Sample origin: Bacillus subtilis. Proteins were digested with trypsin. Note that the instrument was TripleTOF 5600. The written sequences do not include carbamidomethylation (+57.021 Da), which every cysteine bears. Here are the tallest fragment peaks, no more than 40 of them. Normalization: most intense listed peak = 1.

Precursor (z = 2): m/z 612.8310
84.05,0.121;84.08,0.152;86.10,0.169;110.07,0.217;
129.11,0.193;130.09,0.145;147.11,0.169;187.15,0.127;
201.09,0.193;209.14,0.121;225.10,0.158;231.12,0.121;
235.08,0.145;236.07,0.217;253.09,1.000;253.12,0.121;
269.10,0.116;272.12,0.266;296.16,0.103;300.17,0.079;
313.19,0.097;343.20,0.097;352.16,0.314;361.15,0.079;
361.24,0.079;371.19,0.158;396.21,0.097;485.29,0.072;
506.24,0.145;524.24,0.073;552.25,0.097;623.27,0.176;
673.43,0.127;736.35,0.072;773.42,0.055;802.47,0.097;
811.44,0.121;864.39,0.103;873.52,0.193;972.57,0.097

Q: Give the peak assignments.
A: 147.11 = y1 +K; 361.24 = y3 +TL; 673.43 = y6 +ALQ; 802.47 = y7 +E; 873.52 = y8 +A; 972.57 = y9 +V; 253.09 = b2 +DH; 352.16 = b3 +V; 552.25 = b5 +AE; 623.27 = b6 +A; 736.35 = b7 +L; 225.10 = a2; 201.09 = int AE; 272.12 = int AEA; 313.19 = int ALQ; 343.20 = int LQT; 371.19 = int VAEA; 84.05 = imm. E-H2O; 86.10 = imm. L/I

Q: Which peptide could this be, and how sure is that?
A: DHVAEALQTLK [99%]